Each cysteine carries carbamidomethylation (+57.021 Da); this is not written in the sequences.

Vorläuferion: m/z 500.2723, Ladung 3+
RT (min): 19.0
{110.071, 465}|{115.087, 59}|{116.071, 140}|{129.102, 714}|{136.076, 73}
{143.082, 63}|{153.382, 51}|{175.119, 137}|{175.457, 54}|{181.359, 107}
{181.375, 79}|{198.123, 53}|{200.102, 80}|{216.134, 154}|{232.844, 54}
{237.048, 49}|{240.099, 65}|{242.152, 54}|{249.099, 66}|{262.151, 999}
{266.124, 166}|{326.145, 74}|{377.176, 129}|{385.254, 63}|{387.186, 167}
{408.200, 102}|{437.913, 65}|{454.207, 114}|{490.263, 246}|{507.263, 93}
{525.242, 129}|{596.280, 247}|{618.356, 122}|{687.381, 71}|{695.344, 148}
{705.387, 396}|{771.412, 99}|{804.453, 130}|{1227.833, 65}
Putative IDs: {"STHQAAVVSKIDSR": "99%"}
Elemental formula: C62H107N21O22; Calculated monoisotopic mass: 1497.7900 Da; Intensity explained: 67%; Backbone bonds with an ion: 11 of 13; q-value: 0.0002; From protein: Caldesmon 1 (Cald1, E9QA15); Protein positions: 640-653; Protein's organism: Mus musculus
Fragment ions:
{110.071, 465} imm(H)|{115.087, 59} internal AA-CO|{116.071, 140} n/a|{129.102, 714} n/a|{136.076, 73} n/a
{143.082, 63} internal AA|{153.382, 51} n/a|{175.119, 137} y1|{175.457, 54} n/a|{181.359, 107} n/a
{181.375, 79} n/a|{198.123, 53} internal SK-H2O|{200.102, 80} internal QA|{216.134, 154} internal SK|{232.844, 54} n/a
{237.048, 49} n/a|{240.099, 65} n/a|{242.152, 54} internal AAV|{249.099, 66} n/a|{262.151, 999} y2
{266.124, 166} internal HQ|{326.145, 74} b3|{377.176, 129} y3|{385.254, 63} n/a|{387.186, 167} n/a
{408.200, 102} internal HQAA|{437.913, 65} n/a|{454.207, 114} b4|{490.263, 246} y4|{507.263, 93} n/a
{525.242, 129} b5|{596.280, 247} b6|{618.356, 122} y5|{687.381, 71} y6-H2O|{695.344, 148} b7
{705.387, 396} y6|{771.412, 99} n/a|{804.453, 130} y7|{1227.833, 65} n/a

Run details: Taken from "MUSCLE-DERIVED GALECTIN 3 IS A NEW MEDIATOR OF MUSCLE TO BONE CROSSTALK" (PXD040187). The sample derives from Mus musculus. Digest: trypsin. Spectra were acquired on Q Exactive.